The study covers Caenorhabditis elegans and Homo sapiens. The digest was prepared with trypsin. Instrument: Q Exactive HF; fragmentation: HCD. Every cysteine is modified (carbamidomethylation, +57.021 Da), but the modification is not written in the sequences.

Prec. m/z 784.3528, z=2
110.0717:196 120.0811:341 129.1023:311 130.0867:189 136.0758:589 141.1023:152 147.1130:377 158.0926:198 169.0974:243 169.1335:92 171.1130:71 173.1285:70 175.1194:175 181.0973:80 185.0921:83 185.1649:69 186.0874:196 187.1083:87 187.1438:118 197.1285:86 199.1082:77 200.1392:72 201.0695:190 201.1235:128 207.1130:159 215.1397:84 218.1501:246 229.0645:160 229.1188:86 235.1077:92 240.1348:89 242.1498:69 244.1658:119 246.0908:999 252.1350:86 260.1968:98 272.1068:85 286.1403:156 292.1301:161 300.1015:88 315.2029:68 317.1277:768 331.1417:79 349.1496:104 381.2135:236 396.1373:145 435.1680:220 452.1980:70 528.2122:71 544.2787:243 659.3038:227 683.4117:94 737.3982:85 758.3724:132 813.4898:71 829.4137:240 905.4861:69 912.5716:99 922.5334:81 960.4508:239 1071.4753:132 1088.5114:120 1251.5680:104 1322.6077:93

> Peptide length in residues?
Residues: 13.

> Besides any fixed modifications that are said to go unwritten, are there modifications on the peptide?
The answer is no.

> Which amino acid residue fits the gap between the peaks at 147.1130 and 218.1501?
Peak-to-peak difference 71.0371; matches alanine (A), residue mass 71.0371.

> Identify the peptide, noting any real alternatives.
MNAYQMAVDYYAK 99%

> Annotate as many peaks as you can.
129.1023  y1-18
130.0867  y1-17
136.0758  immonium Y
147.1130  y1
158.0926  int. NA-28
171.1130  int. AV
186.0874  int. NA
200.1392  y2-18
201.1235  y2-17
207.1130  int. AY-28
218.1501  y2
229.0645  b2-17
235.1077  int. AY
246.0908  b2
286.1403  int. AVD
292.1301  int. YQ
300.1015  b3-17
317.1277  b3
331.1417  int. QMA
349.1496  int. NAY
381.2135  y3
544.2787  y4
659.3038  y5
758.3724  y6
829.4137  y7
960.4508  y8
1071.4753  y9-17
1088.5114  y9
1251.5680  y10
1322.6077  y11